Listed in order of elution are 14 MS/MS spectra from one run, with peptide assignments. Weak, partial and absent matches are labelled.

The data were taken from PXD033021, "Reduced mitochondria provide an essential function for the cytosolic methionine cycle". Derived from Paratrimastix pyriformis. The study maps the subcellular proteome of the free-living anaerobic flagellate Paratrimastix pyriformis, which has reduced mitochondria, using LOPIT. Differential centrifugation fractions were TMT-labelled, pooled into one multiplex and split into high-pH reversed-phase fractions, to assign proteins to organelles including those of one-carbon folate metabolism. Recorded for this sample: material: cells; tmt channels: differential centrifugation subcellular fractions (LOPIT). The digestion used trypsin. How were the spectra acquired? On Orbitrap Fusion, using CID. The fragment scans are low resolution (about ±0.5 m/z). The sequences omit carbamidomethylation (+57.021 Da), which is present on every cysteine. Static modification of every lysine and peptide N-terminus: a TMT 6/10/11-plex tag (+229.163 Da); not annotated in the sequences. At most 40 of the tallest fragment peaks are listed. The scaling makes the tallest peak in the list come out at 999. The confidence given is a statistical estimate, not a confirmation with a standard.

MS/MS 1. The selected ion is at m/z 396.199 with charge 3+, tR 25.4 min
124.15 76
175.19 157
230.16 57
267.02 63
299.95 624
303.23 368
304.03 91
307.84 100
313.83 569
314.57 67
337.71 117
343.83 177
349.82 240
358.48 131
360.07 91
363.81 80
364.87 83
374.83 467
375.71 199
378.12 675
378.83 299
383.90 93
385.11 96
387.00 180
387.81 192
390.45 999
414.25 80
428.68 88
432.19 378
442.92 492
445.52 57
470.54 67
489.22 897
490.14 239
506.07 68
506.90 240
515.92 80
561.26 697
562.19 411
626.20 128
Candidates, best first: {"AMGHEEQR": 0.99}
Annotated peaks:
m/z 175.19: y1
m/z 303.23: y2
m/z 561.26: y4
m/z 349.82: y5(2+)
m/z 489.22: b3
m/z 626.20: b4
m/z 313.83: b4(2+)
m/z 442.92: b6(2+)
m/z 506.90: b7(2+)
m/z 378.12: y6(2+) or b5(2+)
m/z 432.19: y3 or b2
m/z 390.45: prec-H2O(3+)
m/z 490.14: b3+i

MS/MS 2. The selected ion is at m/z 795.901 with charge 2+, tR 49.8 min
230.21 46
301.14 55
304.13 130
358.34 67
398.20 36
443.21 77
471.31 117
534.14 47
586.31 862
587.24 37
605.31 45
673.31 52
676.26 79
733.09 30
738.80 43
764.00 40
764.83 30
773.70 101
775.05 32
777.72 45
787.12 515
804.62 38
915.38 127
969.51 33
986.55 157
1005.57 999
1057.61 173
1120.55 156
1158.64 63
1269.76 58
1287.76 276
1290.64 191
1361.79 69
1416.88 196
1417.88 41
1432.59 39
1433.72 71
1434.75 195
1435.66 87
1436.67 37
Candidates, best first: {"AGLDSNQAATEER": 0.99}
Annotated peaks:
m/z 304.13: y2
m/z 534.14: y4
m/z 605.31: y5
m/z 676.26: y6
m/z 1005.57: y9
m/z 1120.55: y10
m/z 1290.64: y12
m/z 301.14: b1
m/z 358.34: b2
m/z 471.31: b3
m/z 586.31: b4
m/z 673.31: b5
m/z 915.38: b7
m/z 986.55: b8
m/z 1057.61: b9
m/z 1158.64: b10
m/z 1287.76: b11
m/z 1416.88: b12
m/z 969.51: b8-NH3
m/z 1269.76: b11-H2O
m/z 443.21: a3
m/z 787.12: prec-H2O(2+)
m/z 1417.88: b12+i

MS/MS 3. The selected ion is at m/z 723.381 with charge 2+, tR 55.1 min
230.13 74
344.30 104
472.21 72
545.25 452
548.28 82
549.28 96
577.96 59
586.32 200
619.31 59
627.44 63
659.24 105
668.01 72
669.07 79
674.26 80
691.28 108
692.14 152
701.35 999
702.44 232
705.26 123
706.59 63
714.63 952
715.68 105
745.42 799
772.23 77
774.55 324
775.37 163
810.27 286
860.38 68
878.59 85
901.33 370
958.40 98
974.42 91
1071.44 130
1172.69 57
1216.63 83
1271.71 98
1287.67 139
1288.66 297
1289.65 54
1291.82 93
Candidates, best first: {"NQNDAEGLTVR": 0.99}
Annotated peaks:
m/z 545.25: y5
m/z 674.26: y6
m/z 745.42: y7
m/z 860.38: y8
m/z 974.42: y9
m/z 344.30: b1
m/z 472.21: b2
m/z 586.32: b3
m/z 701.35: b4
m/z 772.23: b5
m/z 901.33: b6
m/z 958.40: b7
m/z 1071.44: b8
m/z 1172.69: b9
m/z 1271.71: b10
m/z 714.63: prec-H2O(2+)
m/z 702.44: b4+i

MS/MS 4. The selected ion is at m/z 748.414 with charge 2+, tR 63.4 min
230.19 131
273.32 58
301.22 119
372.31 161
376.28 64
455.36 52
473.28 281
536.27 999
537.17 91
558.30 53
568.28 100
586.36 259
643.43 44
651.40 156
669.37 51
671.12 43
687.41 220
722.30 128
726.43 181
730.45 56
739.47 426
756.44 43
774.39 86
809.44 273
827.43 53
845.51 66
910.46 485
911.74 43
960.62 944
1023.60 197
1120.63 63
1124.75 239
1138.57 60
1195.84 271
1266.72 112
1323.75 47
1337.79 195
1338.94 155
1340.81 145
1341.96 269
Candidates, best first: {"AATITSADCK": 0.99}
Annotated peaks:
m/z 376.28: y1
m/z 536.27: y2
m/z 651.40: y3
m/z 722.30: y4
m/z 809.44: y5
m/z 910.46: y6
m/z 1023.60: y7
m/z 1124.75: y8
m/z 301.22: b1
m/z 372.31: b2
m/z 473.28: b3
m/z 586.36: b4
m/z 687.41: b5
m/z 774.39: b6
m/z 845.51: b7
m/z 960.62: b8
m/z 1120.63: b9
m/z 455.36: b3-H2O
m/z 568.28: b4-H2O
m/z 669.37: b5-H2O
m/z 756.44: b6-H2O
m/z 827.43: b7-H2O
m/z 273.32: a1
m/z 558.30: a4
m/z 739.47: prec-H2O(2+)
m/z 537.17: y2+i

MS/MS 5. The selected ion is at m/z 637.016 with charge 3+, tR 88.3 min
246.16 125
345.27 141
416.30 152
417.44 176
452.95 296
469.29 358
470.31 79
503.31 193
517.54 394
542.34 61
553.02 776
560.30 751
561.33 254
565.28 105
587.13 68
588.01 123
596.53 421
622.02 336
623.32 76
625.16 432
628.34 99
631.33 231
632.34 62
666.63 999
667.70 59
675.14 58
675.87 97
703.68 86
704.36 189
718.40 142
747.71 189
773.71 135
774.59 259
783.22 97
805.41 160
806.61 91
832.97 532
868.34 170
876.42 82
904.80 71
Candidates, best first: {"APAPGPLAEASSAGSAVAR": 0.99}
Annotated peaks:
m/z 246.16: y2
m/z 345.27: y3
m/z 416.30: y4
m/z 503.31: y5
m/z 560.30: y6
m/z 631.33: y7
m/z 718.40: y8
m/z 805.41: y9
m/z 876.42: y10
m/z 469.29: b3
m/z 623.32: b5
m/z 417.44: b7(2+)
m/z 452.95: b8(2+)
m/z 517.54: b9(2+)
m/z 553.02: b10(2+)
m/z 596.53: b11(2+)
m/z 675.87: b13(2+)
m/z 704.36: b14(2+)
m/z 783.22: b16(2+)
m/z 868.34: b18(2+)
m/z 542.34: y6-H2O
m/z 666.63: b13-H2O(2+)
m/z 470.31: b3+i
m/z 561.33: y6+i
m/z 632.34: y7+i
m/z 806.61: y9+i

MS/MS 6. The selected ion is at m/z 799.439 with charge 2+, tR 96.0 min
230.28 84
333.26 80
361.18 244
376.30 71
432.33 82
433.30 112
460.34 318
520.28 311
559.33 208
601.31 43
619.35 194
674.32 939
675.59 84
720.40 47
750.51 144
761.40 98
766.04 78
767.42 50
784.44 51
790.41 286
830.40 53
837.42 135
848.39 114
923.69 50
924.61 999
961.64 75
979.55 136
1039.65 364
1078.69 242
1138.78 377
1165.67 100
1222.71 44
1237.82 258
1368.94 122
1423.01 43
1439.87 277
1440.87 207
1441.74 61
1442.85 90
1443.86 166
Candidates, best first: {"MVVDSSMVSGK": 0.99}
Annotated peaks:
m/z 376.30: y1
m/z 433.30: y2
m/z 520.28: y3
m/z 619.35: y4
m/z 750.51: y5
m/z 837.42: y6
m/z 924.61: y7
m/z 1039.65: y8
m/z 1138.78: y9
m/z 1237.82: y10
m/z 361.18: b1
m/z 460.34: b2
m/z 559.33: b3
m/z 674.32: b4
m/z 761.40: b5
m/z 848.39: b6
m/z 979.55: b7
m/z 1078.69: b8
m/z 1165.67: b9
m/z 1222.71: b10
m/z 601.31: y4-H2O
m/z 830.40: b6-H2O
m/z 961.64: b7-H2O
m/z 333.26: a1
m/z 432.33: a2
m/z 790.41: prec-H2O(2+)

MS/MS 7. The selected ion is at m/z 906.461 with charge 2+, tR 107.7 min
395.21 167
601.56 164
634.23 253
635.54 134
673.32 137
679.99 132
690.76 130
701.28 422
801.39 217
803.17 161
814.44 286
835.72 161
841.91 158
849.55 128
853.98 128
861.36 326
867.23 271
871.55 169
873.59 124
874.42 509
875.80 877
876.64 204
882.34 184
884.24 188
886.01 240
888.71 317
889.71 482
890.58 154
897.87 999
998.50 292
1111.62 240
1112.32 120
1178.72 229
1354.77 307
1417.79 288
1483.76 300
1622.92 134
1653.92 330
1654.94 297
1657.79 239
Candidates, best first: {"VENELVNNFEGYR": 0.90}
Annotated peaks:
m/z 395.21: y3
m/z 998.50: y8
m/z 1111.62: y9
m/z 1354.77: y11
m/z 1483.76: y12
m/z 701.28: b4
m/z 814.44: b5
m/z 1417.79: b10
m/z 882.34: y7-NH3
m/z 897.87: prec-H2O(2+)

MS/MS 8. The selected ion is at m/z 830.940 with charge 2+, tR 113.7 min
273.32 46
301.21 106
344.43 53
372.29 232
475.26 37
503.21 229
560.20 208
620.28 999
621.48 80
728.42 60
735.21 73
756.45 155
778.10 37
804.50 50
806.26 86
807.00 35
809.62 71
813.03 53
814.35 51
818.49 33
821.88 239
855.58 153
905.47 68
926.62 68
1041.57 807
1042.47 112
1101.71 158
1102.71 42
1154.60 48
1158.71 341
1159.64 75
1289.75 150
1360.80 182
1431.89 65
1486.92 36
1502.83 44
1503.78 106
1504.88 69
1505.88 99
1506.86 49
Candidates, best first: {"AAMGPVVADLGSMGR": 0.99}
Annotated peaks:
m/z 620.28: y6
m/z 735.21: y7
m/z 806.26: y8
m/z 905.47: y9
m/z 1101.71: y11
m/z 1158.71: y12
m/z 1289.75: y13
m/z 1360.80: y14
m/z 301.21: b1
m/z 372.29: b2
m/z 503.21: b3
m/z 560.20: b4
m/z 756.45: b6
m/z 855.58: b7
m/z 926.62: b8
m/z 1041.57: b9
m/z 1154.60: b10
m/z 1486.92: b14
m/z 273.32: a1
m/z 344.43: a2
m/z 475.26: a3
m/z 728.42: a6
m/z 821.88: prec-H2O(2+)
m/z 1042.47: b9+i
m/z 1102.71: y11+i
m/z 1159.64: y12+i

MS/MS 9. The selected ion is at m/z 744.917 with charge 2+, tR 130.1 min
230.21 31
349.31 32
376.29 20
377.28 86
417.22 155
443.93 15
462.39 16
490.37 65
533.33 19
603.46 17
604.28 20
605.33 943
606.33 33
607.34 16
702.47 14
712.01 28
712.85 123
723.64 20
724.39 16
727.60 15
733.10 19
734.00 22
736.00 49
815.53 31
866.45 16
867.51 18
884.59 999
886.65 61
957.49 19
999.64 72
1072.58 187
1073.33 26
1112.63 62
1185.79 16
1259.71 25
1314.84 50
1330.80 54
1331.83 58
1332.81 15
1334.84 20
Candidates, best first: {"FIDPLAADLER": 0.99}
Annotated peaks:
m/z 417.22: y3
m/z 884.59: y8
m/z 999.64: y9
m/z 1112.63: y10
m/z 377.28: b1
m/z 490.37: b2
m/z 605.33: b3
m/z 815.53: b5
m/z 886.65: b6
m/z 1072.58: b8
m/z 1185.79: b9
m/z 1314.84: b10
m/z 349.31: a1
m/z 736.00: prec-H2O(2+)
m/z 606.33: b3+i

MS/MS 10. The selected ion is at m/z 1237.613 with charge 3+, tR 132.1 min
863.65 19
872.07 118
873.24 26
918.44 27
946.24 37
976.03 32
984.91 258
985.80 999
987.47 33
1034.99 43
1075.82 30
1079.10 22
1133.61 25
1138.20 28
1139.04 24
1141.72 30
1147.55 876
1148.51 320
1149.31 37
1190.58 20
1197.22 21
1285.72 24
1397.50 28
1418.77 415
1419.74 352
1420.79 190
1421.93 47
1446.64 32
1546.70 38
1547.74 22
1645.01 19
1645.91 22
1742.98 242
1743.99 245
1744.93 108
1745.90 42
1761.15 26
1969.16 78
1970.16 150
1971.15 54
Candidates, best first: {"ATISGCVSQDGIPQVPPEVTCPLEGEDGQATLR": 0.90}
Annotated peaks:
m/z 1285.72: y12
m/z 1546.70: y14
m/z 1645.91: y15
m/z 1969.16: y18
m/z 984.91: y18(2+)
m/z 1147.55: y21(2+)
m/z 1397.50: y26(2+)
m/z 1446.64: y27(2+)
m/z 918.44: b7
m/z 1418.77: b12
m/z 1742.98: b15
m/z 872.07: b15(2+)
m/z 976.03: y18-H2O(2+)
m/z 1138.20: y21-H2O(2+)
m/z 987.47: b8-H2O
m/z 1419.74: b12+i
m/z 1547.74: y14+i
m/z 1743.99: b15+i

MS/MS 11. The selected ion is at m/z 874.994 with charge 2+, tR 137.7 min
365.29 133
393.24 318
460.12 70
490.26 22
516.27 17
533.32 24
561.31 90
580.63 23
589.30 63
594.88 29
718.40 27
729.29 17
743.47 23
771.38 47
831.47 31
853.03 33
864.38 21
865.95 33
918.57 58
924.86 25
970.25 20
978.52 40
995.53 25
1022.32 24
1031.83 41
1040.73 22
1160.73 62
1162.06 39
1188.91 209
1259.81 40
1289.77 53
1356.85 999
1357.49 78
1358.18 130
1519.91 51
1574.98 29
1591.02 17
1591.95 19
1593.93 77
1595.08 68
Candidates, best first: {"YPAPLFLEETIAR": 0.99}
Annotated peaks:
m/z 589.30: y5
m/z 718.40: y6
m/z 831.47: y7
m/z 978.52: y8
m/z 1188.91: y10
m/z 594.88: y10(2+)
m/z 1259.81: y11
m/z 1356.85: y12
m/z 393.24: b1
m/z 490.26: b2
m/z 561.31: b3
m/z 771.38: b5
m/z 918.57: b6
m/z 1031.83: b7
m/z 1160.73: b8
m/z 1289.77: b9
m/z 1574.98: b12
m/z 365.29: a1
m/z 533.32: a3
m/z 743.47: a5
m/z 865.95: prec-H2O(2+)

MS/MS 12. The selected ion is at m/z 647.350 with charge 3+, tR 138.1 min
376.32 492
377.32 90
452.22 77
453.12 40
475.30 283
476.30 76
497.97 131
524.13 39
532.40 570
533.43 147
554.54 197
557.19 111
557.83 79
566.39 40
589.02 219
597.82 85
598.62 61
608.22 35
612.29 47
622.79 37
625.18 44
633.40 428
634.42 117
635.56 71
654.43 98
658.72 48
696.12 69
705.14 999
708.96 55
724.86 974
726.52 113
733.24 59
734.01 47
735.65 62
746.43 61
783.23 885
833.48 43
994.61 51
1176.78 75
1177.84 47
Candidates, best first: {"ETFPAAITALATADYR": 0.80}
Annotated peaks:
m/z 524.13: y4
m/z 625.18: y5
m/z 566.39: b9(2+)
m/z 622.79: b10(2+)
m/z 708.96: b12(2+)
m/z 608.22: y5-NH3
m/z 557.19: b9-H2O(2+)
m/z 735.65: b13-H2O(2+)

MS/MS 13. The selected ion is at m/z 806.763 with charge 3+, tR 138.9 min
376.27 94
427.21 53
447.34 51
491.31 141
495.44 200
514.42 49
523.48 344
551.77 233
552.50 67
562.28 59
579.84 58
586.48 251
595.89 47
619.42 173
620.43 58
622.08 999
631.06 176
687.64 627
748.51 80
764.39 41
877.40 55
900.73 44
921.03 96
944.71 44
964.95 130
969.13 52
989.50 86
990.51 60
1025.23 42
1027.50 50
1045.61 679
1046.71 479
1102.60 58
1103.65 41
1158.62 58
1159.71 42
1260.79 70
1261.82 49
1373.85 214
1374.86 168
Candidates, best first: {"SGVWCGIISALPAEEGADK": 0.99}
Annotated peaks:
m/z 376.27: y1
m/z 491.31: y2
m/z 562.28: y3
m/z 619.42: y4
m/z 748.51: y5
m/z 877.40: y6
m/z 1045.61: y8
m/z 523.48: y8(2+)
m/z 1158.62: y9
m/z 579.84: y9(2+)
m/z 989.50: b7
m/z 495.44: b7(2+)
m/z 1102.60: b8
m/z 551.77: b8(2+)
m/z 1260.79: b10
m/z 631.06: b10(2+)
m/z 1373.85: b11
m/z 687.64: b11(2+)
m/z 900.73: b15(2+)
m/z 1027.50: y8-H2O
m/z 586.48: b9-H2O(2+)
m/z 622.08: b10-H2O(2+)
m/z 620.43: y4+i
m/z 990.51: b7+i
m/z 1046.71: y8+i
m/z 1103.65: b8+i
m/z 1159.71: y9+i
m/z 1261.82: b10+i
m/z 1374.86: b11+i

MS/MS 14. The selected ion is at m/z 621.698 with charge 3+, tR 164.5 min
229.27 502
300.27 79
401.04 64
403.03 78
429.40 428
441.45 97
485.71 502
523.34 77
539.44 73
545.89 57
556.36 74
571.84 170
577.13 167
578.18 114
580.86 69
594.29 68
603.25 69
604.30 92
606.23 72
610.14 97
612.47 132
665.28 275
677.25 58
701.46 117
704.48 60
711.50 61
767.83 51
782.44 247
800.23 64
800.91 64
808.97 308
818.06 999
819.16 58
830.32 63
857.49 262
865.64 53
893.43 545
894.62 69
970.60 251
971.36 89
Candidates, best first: {"ATSVLVGLPDPAAAAAPL": 0.90}
Annotated peaks:
m/z 229.27: y2
m/z 300.27: y3
m/z 893.43: y10
m/z 701.46: b5
m/z 857.49: b7
m/z 429.40: b7(2+)
m/z 970.60: b8
m/z 485.71: b8(2+)
m/z 711.50: b13(2+)
m/z 818.06: b16(2+)
m/z 808.97: b16-H2O(2+)
m/z 782.44: b15(2+) or b6-H2O
m/z 894.62: y10+i